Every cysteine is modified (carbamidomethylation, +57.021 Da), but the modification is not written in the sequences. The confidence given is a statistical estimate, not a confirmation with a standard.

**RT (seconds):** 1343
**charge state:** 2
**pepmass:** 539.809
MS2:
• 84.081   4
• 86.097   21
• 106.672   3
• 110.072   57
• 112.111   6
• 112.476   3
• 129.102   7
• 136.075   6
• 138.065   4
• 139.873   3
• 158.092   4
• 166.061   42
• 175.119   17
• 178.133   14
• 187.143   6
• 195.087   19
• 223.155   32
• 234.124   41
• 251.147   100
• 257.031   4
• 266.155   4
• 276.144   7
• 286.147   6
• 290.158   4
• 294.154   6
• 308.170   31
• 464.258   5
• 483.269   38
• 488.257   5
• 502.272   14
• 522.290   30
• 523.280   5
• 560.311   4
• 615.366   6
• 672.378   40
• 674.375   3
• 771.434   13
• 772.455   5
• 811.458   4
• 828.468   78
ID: LHGVGIAQQR
Probability correct: 99%
Other possibilities: none in contention
Bond coverage: 7 of 9
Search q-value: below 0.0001
Taxon: Streptococcus pneumoniae
Neutral mass: 1077.603 Da
Ions assigned: 251.147 is b2; 828.468 is y8; 110.072 is imm H; 672.378 is y6; 483.269 is y9 2+; 223.155 is a2; 308.170 is b3; 86.097 is imm L/I; 195.087 is internal-HG; 175.119 is y1; 502.272 is y4; 771.434 is y7; 615.366 is y5; 286.147 is y2-NH3; 294.154 is internal-HGV; 464.258 is b5; 158.092 is y1-NH3; 290.158 is b3-H2O; 811.458 is y8-NH3

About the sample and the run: The sample under study is from Streptococcus pneumoniae TIGR4. Conditions of this sample: strain: TIGR4; material: purified 70S ribosome; genotype: wild type; extract: in-gel trypsin digest, three gel slices. Digestion was done with trypsin. The instrument in this experiment was Q Exactive HF.